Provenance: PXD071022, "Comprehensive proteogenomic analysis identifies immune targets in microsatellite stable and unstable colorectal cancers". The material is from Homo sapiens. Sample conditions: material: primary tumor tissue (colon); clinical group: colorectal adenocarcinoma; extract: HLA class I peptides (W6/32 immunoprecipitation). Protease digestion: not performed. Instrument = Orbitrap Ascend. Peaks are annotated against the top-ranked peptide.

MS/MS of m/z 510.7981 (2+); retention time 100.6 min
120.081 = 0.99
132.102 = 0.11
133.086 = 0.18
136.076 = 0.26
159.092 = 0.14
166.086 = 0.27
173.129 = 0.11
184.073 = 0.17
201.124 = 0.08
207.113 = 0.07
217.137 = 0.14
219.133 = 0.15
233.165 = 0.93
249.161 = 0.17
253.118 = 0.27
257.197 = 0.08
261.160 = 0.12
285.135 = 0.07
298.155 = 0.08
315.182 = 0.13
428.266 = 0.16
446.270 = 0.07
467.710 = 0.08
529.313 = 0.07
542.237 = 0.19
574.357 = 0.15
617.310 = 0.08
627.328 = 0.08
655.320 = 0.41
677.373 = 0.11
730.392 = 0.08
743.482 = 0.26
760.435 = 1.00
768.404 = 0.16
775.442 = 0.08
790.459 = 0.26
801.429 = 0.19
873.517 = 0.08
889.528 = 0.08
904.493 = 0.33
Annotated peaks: 219.133: y2, 574.357: y5, 760.435: y6, 261.160: b2, 201.124: y2-H2O, 233.165: a2, 315.182: internal-WK, 120.081: imm. F, 159.092: imm. W
Rank 1: IFWKNLTV - 60%; alternatively FLWKITNV - 20%
The evidence is split between these peptides.
Precursor neutral mass: 1019.582 Da